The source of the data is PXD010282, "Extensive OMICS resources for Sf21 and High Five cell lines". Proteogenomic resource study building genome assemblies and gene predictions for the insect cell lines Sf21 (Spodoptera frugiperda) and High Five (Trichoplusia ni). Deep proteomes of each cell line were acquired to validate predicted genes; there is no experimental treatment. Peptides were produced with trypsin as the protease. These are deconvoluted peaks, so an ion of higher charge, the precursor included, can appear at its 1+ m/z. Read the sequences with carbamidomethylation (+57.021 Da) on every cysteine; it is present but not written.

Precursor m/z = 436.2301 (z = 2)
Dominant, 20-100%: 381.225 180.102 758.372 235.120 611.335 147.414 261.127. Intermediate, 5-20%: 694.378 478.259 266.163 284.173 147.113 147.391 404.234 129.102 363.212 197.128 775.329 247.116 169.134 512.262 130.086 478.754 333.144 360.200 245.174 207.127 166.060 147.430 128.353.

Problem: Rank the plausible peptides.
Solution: IM(+15.99)VMPHK
Certainty: high
Lower-ranked matches: none

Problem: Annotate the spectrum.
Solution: y1-H2O at 129.102; y1-NH3 at 130.086; y1 at 147.113; b2-CH4SO at 197.128; int. PH at 235.120; b2 at 261.127; y2-H2O at 266.163; y2 at 284.173; b3 at 360.200; y3-H2O at 363.212; y3 at 381.225; p-CH4SO^2 at 404.234; y4 at 512.262; y5 at 611.335; y6 at 758.372

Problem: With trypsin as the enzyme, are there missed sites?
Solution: Missed sites: 0.

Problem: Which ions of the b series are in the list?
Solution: b2 and b3.